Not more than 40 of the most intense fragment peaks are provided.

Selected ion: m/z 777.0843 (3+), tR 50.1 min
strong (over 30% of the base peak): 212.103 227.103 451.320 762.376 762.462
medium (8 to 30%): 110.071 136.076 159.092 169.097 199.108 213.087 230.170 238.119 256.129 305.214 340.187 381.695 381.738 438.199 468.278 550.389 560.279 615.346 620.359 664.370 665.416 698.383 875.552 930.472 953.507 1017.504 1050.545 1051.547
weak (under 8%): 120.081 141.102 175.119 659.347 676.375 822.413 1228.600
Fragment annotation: 120.081 immonium F | 136.076 immonium Y | 141.102 PA-CO internal | 169.097 PA internal | 199.108 PE-CO internal | 212.103 PN internal | 213.087 PD internal | 227.103 PE internal | 238.119 PAS-H2O internal | 256.129 PAS internal | 305.214 whole tag | 340.187 PEL internal | 381.738 y4 2+ | 438.199 PNPE internal | 451.320 y1 | 468.278 b1 | 550.389 y2 | 615.346 b2 | 665.416 y3 | 698.383 b3-CH4SO | 762.376 b3 | 762.462 y4 | 875.552 y5 | 930.472 b5 | 953.507 b6-CH4SO | 1017.504 b6 | 1228.600 b8
Interpretation: [TMTpro]-YFM[Oxidation]PASPNPELPDVK[TMTpro]
Confidence: 0.99
Not ruled out: none close
Calculated mass: 2328.2321 Da | Error: -0.4 ppm | Intensity explained: 79% | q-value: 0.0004 | Residues the ladder does not order: P4-A5, P7-N8, P9-E10

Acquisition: Organism(s): Mus musculus. Recorded for this sample: extract: streptavidin-enriched biotinylated proteins; fraction: fraction 5. The protease used was trypsin. Peptide fragmentation: HCD.